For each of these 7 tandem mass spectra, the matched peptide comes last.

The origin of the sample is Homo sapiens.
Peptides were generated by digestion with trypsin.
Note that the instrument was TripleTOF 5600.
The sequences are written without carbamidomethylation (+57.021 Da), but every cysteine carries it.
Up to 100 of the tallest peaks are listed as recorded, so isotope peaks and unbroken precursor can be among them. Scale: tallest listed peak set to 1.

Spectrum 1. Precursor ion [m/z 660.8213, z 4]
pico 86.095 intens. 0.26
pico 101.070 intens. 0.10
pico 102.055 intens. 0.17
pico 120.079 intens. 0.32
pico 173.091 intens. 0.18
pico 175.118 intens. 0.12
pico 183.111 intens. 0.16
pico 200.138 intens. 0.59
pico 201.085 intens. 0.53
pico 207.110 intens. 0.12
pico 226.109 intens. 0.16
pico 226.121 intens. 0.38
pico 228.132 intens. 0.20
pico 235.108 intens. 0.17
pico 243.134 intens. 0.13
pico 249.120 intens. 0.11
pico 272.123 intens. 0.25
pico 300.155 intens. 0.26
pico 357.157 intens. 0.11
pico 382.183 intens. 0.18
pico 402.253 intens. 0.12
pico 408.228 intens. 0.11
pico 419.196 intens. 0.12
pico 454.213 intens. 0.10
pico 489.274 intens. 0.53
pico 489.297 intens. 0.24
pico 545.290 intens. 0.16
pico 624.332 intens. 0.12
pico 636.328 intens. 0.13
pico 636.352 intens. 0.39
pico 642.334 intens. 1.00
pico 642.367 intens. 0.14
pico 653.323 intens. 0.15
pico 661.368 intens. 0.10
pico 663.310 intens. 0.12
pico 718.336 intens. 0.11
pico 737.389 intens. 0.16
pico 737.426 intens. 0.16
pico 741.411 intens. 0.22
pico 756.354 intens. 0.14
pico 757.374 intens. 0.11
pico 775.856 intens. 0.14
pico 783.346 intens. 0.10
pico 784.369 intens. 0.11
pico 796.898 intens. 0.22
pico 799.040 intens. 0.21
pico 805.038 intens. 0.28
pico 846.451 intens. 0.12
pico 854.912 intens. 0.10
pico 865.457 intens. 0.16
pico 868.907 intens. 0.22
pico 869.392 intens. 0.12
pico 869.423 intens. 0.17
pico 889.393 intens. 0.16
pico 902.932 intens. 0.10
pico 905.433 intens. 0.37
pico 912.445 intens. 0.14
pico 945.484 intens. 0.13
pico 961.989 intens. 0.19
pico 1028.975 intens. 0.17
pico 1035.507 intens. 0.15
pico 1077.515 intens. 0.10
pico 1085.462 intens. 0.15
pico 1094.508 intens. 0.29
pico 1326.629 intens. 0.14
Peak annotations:
y3 408.228
y4 545.290
y5 642.334
y6 741.411
y15²⁺ 905.433
y16²⁺ 961.989
y17²⁺ 1035.507
y19³⁺ 757.374
b2 201.085
b3 300.155
b7 718.336
b9 945.484
a2 173.091
AAE internal 272.123
imm L/I 86.095
imm E 102.055
imm F 120.079
First choice: AEVAAEFLNDRVPNCNVVPHFNK
Confidence: 90%

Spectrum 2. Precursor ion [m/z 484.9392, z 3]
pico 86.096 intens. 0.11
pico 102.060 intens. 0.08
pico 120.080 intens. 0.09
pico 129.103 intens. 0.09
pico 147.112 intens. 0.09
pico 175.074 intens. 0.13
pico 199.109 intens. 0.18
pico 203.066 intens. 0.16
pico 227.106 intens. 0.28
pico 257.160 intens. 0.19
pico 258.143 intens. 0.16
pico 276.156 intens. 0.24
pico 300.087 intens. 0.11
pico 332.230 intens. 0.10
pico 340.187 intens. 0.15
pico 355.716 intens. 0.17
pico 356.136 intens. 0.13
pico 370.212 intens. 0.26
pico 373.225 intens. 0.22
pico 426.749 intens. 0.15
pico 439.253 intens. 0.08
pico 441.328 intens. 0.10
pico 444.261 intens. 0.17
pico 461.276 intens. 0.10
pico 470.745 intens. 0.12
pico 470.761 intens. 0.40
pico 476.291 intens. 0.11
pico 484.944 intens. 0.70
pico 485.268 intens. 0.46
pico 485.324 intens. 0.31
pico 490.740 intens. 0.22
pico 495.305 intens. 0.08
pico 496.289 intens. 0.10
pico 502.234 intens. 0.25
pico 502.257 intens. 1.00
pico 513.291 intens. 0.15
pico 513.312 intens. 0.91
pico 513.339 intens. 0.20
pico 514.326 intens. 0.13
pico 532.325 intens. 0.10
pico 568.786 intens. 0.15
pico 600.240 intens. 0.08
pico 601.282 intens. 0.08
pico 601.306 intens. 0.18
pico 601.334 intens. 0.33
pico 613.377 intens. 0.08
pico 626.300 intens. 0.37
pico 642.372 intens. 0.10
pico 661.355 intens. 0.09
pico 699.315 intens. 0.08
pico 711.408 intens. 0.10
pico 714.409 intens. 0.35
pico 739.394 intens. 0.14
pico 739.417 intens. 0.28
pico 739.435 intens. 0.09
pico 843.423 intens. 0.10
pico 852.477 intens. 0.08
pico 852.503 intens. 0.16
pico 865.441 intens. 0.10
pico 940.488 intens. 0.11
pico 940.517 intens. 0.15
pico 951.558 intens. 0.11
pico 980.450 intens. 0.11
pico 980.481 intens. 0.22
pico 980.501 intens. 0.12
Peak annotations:
y1 147.112
y2 276.156
y4 502.257
y6 714.409
y8 940.488
y8²⁺ 470.745
b4 513.312
b4²⁺ 257.160
b6 739.417
b6²⁺ 370.212
b7 852.503
b7²⁺ 426.749
b8 951.558
b8²⁺ 476.291
y1-H2O 129.103
y2-H2O 258.143
b4-H2O 495.305
b4-NH3 496.289
PEI internal 340.187
PEIV internal 439.253
imm L/I 86.096
First choice: RKLDPEIVPEEK
Confidence: 99%

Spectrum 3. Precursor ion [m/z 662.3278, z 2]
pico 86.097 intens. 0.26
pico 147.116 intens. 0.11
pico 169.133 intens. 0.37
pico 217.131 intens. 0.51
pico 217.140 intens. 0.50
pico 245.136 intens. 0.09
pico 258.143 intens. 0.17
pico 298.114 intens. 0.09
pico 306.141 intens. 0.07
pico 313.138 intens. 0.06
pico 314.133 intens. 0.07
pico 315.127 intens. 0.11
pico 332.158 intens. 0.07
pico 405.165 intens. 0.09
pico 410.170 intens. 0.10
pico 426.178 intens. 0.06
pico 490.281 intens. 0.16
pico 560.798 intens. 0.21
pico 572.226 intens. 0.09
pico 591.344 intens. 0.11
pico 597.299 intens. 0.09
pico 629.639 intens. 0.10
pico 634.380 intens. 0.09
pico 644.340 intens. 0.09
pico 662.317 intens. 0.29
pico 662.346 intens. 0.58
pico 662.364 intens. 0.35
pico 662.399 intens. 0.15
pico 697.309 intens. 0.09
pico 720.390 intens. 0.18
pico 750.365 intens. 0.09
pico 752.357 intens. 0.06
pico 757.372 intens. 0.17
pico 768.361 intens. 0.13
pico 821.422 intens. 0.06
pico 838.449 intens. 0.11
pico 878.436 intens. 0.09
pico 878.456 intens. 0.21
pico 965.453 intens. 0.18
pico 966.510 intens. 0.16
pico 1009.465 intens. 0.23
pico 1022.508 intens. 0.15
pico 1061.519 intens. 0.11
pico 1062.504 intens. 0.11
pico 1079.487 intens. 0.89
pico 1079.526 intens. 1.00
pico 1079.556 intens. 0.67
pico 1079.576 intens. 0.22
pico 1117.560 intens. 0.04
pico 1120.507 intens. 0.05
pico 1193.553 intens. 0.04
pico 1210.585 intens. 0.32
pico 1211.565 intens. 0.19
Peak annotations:
y1 147.116
y4 490.281
y5 591.344
y6 720.390
y7 821.422
y8 878.456
y10 1022.508
y11 1079.526
y12 1210.585
b2 245.136
y2-H2O 258.143
y11-H2O 1061.519
y11-NH3 1062.504
y12-NH3 1193.553
a2 217.140
imm L/I 86.097
First choice: IMGGSGTETTLEK
Confidence: 99%

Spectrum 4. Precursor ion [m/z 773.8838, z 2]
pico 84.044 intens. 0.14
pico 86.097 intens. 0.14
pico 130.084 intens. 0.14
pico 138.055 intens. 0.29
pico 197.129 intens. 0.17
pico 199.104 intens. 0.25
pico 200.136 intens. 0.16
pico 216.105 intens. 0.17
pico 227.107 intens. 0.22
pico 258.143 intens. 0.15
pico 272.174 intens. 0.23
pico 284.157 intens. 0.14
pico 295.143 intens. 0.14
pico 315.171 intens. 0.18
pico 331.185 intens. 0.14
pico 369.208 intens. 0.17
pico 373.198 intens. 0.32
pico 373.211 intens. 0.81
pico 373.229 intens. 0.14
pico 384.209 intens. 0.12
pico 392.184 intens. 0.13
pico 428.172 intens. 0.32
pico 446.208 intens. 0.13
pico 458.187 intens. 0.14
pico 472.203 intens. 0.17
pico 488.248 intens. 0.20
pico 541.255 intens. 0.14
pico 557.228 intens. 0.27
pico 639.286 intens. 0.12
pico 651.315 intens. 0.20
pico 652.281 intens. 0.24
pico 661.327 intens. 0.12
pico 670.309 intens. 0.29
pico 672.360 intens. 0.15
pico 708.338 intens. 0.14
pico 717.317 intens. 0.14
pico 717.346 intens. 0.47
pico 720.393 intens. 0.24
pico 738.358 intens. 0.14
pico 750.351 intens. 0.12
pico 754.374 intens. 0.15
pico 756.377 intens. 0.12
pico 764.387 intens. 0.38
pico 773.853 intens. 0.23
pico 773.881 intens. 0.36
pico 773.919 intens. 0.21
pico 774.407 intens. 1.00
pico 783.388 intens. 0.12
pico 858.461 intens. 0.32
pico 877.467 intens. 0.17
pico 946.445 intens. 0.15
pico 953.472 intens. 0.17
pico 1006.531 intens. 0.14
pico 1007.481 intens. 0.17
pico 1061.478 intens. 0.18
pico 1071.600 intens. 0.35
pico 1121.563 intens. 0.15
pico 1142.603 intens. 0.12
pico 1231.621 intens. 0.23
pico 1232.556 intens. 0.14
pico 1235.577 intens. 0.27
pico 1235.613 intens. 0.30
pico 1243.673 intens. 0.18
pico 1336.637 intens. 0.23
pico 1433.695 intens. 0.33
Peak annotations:
y3 373.211
y5 651.315
y6 764.387
y7 877.467
y8 1006.531
y9 1121.563
y10 1235.577
y11 1336.637
y12 1433.695
y12²⁺ 717.346
b5 541.255
b6 670.309
b7 783.388
y1-NH3 130.084
y2-H2O 258.143
y12-H2O²⁺ 708.338
b6-H2O 652.281
LYD internal 392.184
NDEL internal 472.203
imm E-H2O 84.044
imm L/I 86.097
First choice: IPTNDELLYDPEK
Confidence: 99%

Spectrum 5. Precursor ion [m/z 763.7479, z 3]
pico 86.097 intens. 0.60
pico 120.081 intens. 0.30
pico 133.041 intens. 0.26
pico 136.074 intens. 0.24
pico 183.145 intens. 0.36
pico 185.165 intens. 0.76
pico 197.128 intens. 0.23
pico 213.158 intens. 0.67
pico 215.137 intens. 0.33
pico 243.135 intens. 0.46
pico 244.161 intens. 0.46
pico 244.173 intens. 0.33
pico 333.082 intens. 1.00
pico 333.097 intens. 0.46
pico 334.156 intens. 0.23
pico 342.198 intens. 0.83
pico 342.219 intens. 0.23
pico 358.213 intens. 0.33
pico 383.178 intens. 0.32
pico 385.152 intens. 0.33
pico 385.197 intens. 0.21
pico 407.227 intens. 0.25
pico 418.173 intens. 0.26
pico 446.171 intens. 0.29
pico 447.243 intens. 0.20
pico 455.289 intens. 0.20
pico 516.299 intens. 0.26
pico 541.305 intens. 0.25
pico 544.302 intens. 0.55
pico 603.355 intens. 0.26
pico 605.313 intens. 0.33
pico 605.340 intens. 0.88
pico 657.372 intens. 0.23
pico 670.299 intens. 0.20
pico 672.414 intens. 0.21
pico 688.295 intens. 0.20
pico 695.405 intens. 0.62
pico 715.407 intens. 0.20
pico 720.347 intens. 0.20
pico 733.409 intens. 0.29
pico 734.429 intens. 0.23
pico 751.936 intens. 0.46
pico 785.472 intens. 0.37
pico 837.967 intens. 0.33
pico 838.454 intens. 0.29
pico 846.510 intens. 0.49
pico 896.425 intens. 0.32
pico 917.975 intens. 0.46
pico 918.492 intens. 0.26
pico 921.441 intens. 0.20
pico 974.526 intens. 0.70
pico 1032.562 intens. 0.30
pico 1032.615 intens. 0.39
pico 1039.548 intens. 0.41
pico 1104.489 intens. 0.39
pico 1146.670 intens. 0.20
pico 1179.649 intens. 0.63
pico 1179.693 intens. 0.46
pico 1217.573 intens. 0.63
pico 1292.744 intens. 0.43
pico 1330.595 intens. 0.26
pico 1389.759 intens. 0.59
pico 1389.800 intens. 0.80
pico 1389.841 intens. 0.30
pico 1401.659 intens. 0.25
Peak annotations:
y2 244.161
y3 407.227
y5 605.340
y7 846.510
y9 1179.649
y10 1292.744
y11 1389.800
y11²⁺ 695.405
y12²⁺ 751.936
y14²⁺ 837.967
y15²⁺ 917.975
y16²⁺ 974.526
b2 213.158
b3 342.198
b4 455.289
y6-H2O 715.407
y6-H2O²⁺ 358.213
a2 185.165
LE internal 243.135
FW internal 334.156
LCGD internal 446.171
IFW internal 447.243
PIFWL internal 657.372
PIFWLK internal 785.472
imm L/I 86.097
imm F 120.081
imm Y 136.074
First choice: VLELCGDLPIFWLKPTYPK
Confidence: 99%

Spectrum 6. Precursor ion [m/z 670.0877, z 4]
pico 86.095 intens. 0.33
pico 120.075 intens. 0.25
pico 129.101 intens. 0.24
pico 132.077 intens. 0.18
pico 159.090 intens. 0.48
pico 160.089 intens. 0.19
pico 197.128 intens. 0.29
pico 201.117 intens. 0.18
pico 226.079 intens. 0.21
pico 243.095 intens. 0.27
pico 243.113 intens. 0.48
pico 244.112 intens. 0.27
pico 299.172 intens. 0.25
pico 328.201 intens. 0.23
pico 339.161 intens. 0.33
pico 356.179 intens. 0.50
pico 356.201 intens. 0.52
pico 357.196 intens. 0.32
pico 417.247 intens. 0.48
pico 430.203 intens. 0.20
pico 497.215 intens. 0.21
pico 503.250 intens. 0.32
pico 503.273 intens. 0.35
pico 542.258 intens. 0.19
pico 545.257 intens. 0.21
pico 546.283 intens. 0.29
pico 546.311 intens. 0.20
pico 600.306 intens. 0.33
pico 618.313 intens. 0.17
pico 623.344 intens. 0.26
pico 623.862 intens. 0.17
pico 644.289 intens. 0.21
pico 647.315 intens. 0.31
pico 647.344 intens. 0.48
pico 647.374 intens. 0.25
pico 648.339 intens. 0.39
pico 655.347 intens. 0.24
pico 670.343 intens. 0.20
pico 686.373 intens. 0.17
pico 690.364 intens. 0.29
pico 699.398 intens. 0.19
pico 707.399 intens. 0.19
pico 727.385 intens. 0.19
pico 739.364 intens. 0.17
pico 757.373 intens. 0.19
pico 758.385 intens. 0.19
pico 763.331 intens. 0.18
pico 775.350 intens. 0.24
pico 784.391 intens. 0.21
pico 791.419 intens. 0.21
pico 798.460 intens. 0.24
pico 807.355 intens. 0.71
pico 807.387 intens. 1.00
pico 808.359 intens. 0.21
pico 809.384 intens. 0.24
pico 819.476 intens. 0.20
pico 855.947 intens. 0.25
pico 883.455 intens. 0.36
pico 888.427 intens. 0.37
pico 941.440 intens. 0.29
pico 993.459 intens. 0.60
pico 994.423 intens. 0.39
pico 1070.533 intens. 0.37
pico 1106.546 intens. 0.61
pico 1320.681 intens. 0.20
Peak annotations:
y3 417.247
y4 546.283
y5 647.344
y6 807.387
y7 993.459
y8 1106.546
b2 243.113
b3 356.201
b4 503.273
b5 600.306
b6 699.398
b7 798.460
y8-NH3²⁺ 545.257
y13-NH3²⁺ 809.384
b2-NH3 226.079
a3 328.201
imm L/I 86.095
imm W 159.090
First choice: NQLFPVVMNGKEDVLWCTELER
Confidence: 90%

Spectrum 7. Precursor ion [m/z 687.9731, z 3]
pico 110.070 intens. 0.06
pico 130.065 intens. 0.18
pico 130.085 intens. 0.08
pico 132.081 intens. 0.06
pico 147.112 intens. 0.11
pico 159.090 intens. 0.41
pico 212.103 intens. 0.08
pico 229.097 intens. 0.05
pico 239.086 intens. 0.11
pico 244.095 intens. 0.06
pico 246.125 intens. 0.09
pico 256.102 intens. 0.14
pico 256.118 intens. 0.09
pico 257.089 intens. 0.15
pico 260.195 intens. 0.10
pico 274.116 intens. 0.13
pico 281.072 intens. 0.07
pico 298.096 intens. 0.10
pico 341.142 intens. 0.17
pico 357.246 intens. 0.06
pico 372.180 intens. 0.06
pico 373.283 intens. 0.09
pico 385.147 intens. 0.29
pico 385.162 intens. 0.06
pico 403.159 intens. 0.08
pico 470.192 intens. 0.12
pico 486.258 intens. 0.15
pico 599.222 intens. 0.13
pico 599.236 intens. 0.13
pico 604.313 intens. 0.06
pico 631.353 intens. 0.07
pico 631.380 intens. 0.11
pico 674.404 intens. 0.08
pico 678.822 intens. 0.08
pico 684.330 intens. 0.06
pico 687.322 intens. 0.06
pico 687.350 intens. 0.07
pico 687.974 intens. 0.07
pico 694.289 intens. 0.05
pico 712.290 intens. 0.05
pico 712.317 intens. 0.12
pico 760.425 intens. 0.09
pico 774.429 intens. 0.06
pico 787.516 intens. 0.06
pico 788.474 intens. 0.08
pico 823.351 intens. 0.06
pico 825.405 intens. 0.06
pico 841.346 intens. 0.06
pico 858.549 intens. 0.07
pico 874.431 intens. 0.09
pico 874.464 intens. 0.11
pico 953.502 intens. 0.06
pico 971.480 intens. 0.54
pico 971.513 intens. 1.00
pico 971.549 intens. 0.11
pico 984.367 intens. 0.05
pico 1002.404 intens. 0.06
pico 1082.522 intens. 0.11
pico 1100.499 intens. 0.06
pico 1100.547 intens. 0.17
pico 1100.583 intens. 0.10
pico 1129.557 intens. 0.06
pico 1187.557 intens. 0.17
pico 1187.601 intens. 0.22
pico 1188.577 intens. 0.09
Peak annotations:
y1 147.112
y2 260.195
y3 357.246
y5 604.313
y7 774.429
y10 1129.557
b2 298.096
b11²⁺ 694.289
y1-NH3 130.085
b8-H2O 1002.404
parent³⁺ 687.974
imm H 110.070
First choice: CHFCQSISHMVASCPLK
Confidence: 90%